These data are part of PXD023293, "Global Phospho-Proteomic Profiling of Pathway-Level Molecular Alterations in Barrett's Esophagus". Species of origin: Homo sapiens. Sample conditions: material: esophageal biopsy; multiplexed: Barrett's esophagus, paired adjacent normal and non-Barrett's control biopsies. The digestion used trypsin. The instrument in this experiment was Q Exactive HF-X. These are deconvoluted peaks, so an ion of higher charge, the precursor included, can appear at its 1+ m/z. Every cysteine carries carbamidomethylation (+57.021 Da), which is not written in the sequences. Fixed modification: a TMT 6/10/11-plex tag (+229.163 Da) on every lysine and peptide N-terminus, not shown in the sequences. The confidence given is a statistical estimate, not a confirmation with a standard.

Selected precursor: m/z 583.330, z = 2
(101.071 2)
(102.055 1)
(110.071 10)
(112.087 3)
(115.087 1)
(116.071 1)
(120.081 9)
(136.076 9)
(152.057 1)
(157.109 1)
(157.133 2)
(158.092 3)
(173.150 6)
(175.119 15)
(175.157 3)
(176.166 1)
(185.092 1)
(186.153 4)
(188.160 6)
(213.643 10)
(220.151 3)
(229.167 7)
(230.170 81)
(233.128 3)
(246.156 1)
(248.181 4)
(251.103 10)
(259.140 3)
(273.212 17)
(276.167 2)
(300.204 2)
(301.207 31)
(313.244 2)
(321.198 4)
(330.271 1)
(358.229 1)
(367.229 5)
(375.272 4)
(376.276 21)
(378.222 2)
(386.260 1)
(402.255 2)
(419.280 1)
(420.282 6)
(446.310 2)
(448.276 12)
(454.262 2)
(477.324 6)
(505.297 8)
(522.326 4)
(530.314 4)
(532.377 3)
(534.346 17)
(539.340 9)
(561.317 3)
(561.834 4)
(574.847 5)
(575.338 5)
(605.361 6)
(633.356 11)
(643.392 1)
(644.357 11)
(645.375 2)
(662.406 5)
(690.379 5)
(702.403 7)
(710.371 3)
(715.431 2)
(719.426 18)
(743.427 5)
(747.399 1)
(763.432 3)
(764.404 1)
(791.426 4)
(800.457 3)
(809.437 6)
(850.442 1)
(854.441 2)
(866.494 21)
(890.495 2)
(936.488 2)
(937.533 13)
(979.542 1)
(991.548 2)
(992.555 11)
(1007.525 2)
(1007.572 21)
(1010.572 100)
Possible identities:
- ATQNVFTR (very strong, 98%)
Matched intensity: 30%
From protein: Microtubule-actin cross-linking factor 1, isoforms 1/2/3/4/5 (MACF1, Q9UPN3)
Protein positions: 3358-3365
Protein's organism: Homo sapiens
Precursor neutral mass: 1164.645 Da
Residues whose order the peaks leave open: none
Assigned peaks: 175.119 y(1); 276.167 y(2); 764.404 y(6); 301.207 b(1); 402.255 b(2); 530.314 b(3); 644.357 b(4); 743.427 b(5); 890.495 b(6); 991.548 b(7); 157.109 y(1)-H2O; 158.092 y(1)-NH3; 259.140 y(2)-NH3; 273.212 a(1); 715.431 a(5); 101.071 imm. Q; 112.087 imm. R-NH3; 120.081 imm. F; 230.170 tag ion